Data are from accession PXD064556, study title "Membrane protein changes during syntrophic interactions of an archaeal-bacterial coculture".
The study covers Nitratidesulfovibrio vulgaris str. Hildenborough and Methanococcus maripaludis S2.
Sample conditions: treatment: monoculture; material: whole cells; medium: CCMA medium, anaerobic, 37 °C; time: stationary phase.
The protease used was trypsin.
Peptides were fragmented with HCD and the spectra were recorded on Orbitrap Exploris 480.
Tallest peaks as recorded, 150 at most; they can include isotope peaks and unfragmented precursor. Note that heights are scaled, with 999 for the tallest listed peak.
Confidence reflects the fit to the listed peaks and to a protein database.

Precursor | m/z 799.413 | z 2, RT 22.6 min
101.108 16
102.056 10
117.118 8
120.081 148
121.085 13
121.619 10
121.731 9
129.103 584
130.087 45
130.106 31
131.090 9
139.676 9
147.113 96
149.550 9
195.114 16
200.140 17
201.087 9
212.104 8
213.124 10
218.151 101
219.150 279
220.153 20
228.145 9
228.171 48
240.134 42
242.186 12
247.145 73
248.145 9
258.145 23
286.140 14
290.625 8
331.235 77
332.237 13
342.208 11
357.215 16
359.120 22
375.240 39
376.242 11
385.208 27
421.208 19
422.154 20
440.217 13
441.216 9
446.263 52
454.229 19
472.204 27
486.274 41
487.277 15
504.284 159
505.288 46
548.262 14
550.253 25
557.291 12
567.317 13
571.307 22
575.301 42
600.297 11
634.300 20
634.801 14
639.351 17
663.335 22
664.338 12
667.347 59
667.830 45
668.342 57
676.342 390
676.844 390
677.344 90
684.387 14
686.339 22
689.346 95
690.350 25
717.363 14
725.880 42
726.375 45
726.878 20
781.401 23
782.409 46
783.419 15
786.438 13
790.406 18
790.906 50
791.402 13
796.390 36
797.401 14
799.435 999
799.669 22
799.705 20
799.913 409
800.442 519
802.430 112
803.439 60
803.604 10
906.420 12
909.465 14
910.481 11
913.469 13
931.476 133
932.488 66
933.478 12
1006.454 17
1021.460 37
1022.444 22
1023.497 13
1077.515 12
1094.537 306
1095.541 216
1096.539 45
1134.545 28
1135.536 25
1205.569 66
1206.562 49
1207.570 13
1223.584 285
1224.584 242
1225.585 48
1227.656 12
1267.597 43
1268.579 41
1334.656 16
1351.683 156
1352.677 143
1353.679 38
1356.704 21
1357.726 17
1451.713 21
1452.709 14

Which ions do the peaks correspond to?
| m/z | ion |
|---|---|
| 101.108 | Imm-K |
| 102.056 | Imm-E |
| 120.081 | Imm-F |
| 121.085 | Imm-F isotope |
| 129.103 | y1-H2O |
| 130.087 | y1-NH3 |
| 130.106 | y1-H2O isotope |
| 131.090 | y1-NH3 isotope |
| 147.113 | y1 |
| 200.140 | y2-H2O |
| 218.151 | y2 |
| 219.150 | a2 |
| 220.153 | a2 isotope |
| 228.171 | internal-VK |
| 240.134 | internal-KE-H2O |
| 247.145 | b2 |
| 248.145 | b2 isotope |
| 258.145 | internal-KE |
| 331.235 | y3 |
| 332.237 | y3 isotope |
| 357.215 | internal-VKE |
| 359.120 | internal-NED |
| 375.240 | b3 |
| 376.242 | b3 isotope |
| 421.208 | internal-KEY |
| 422.154 | internal-EYE |
| 446.263 | y4 |
| 472.204 | internal-LNED |
| 486.274 | b4-H2O |
| 487.277 | b4-H2O isotope |
| 504.284 | b4 |
| 505.288 | b4 isotope |
| 550.253 | internal-KEYE |
| 557.291 | y5-H2O |
| 575.301 | y5 |
| 634.300 | b10 2+ |
| 634.801 | b10 2+ isotope |
| 639.351 | a5 |
| 667.347 | b5 |
| 667.830 | y11-NH3 2+ |
| 676.342 | y11 2+ |
| 676.844 | y11 2+ isotope |
| 677.344 | y11 2+ 2nd isotope |
| 689.346 | y6 |
| 690.350 | y6 isotope |
| 717.363 | b12-H2O 2+ |
| 725.880 | y12 2+ |
| 726.375 | y12 2+ isotope |
| 726.878 | y12 2+ 2nd isotope |
| 790.406 | precursor-H2O 2+ |
| 790.906 | precursor-NH3 2+ |
| 791.402 | precursor-NH3 2+ isotope |
| 796.390 | b6 |
| 797.401 | b6 isotope |
| 802.430 | y7 |
| 803.439 | y7 isotope |
| 909.465 | b7 |
| 913.469 | y8-H2O |
| 931.476 | y8 |
| 1077.515 | y9-NH3 |
| 1094.537 | y9 |
| 1095.541 | y9 isotope |
| 1096.539 | y9 2nd isotope |
| 1134.545 | b9-H2O |
| 1205.569 | y10-H2O |
| 1206.562 | y10-H2O isotope |
| 1207.570 | y10-H2O 2nd isotope |
| 1223.584 | y10 |
| 1224.584 | y10 isotope |
| 1225.585 | y10 2nd isotope |
| 1267.597 | b10 |
| 1334.656 | y11-NH3 |
| 1351.683 | y11 |
| 1352.677 | y11 isotope |
| 1353.679 | y11 2nd isotope |
| 1451.713 | b12 |
| 1452.709 | b12 isotope |

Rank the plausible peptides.
FVKEYELNEDLAK (99%)

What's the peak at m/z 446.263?
m/z 446.263 corresponds to y4, i.e. the last 4 residues (DLAK), charge 1+.

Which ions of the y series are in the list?
y1, y2, y3, y4, y5, y6, y7, y8, y9, y10, y11 and y12.